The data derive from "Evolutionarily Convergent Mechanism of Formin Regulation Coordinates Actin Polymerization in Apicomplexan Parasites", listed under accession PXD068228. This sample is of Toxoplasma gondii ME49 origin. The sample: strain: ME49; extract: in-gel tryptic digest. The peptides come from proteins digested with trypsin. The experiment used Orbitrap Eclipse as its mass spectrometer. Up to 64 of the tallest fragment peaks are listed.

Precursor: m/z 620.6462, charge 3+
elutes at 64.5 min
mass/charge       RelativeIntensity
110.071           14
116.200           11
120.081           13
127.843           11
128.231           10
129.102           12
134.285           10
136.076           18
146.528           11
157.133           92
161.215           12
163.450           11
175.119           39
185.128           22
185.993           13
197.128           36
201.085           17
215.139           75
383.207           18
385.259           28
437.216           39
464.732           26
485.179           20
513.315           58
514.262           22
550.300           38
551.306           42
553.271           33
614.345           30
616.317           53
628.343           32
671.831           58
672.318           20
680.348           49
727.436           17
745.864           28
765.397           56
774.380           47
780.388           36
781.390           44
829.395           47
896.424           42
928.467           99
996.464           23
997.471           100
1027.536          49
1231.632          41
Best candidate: AIQGMQGFVYHDQPLR - 99%
Modified residues: none
Formula: C83H126N24O23S
Calculated mass: 1858.9148 Da
Species: Toxoplasma gondii
Order taken from the database: A1-I2, G7-F8, P14-L15
Matched peaks: {"110.07": "imm H", "120.08": "imm F", "136.08": "imm Y", "157.13": "a2", "175.12": "y1", "185.13": "b2", "383.21": "y6^2", "385.26": "y3", "464.73": "y7^2", "513.32": "y4", "514.26": "y8^2", "616.32": "y10^2", "628.34": "y5", "671.83": "y11-NH3^2", "680.35": "y11^2", "745.86": "y12^2", "765.40": "y6", "774.38": "y13^2", "829.40": "y14-H2O^2", "928.47": "y7", "1027.54": "y8", "1231.63": "y10"}
Probably mixed in: ELTDTELFDR [z=2] - y3 437.22, y4 550.30, y6 780.39, y8 996.46